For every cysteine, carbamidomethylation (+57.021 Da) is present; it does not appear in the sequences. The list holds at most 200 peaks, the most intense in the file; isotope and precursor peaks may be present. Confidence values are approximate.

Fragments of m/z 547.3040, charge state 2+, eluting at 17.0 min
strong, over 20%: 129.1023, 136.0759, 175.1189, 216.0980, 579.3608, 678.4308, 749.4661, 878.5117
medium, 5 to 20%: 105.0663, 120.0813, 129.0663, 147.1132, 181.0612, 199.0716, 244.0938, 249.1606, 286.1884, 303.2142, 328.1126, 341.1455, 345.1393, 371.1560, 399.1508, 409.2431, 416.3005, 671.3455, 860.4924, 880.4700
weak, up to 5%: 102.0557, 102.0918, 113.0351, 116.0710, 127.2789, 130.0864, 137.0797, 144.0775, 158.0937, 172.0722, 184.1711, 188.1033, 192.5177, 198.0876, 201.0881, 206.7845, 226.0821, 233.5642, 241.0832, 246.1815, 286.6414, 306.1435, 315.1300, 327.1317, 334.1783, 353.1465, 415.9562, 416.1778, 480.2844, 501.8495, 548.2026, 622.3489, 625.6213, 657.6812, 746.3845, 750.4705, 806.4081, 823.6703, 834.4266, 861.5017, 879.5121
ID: TNEAVYLKR
Assignment confidence: confident
PTMs: none | Precursor mass error: +0.6 ppm | Share of listed intensity explained: 73% | Backbone bonds with an ion: 7 of 8 | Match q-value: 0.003 | Protein's organism: Acanthamoeba castellanii
Marked peaks:
ion	m/z
y1	175.1189
y2	303.2142
y3	416.3005
y4	579.3608
y5	678.4308
y6	749.4661
y7	878.5117
b2	216.0980
b3	345.1393
b4	416.1778
y1-17	158.0937
y2-17	286.1884
y7-18	860.4924
b2-18	198.0876
b2-17	199.0716
b3-18	327.1317
b3-17	328.1126
b4-17	399.1508
a2	188.1033
int(EA)	201.0881
int(NE-18)	226.0821
int(NE)	244.0938
int(NEA)	315.1300
int(AVY)	334.1783
immonium E	102.0557
immonium Y	136.0759
immonium Y isotope	137.0797
y6 isotope	750.4705
y7-18 isotope	861.5017
y7 isotope	879.5121

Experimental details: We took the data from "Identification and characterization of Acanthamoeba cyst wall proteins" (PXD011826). Sampled organism(s): Acanthamoeba castellanii str. Neff. Sample details: strain: Neff; material: purified mature cyst walls. Digestion was done with trypsin.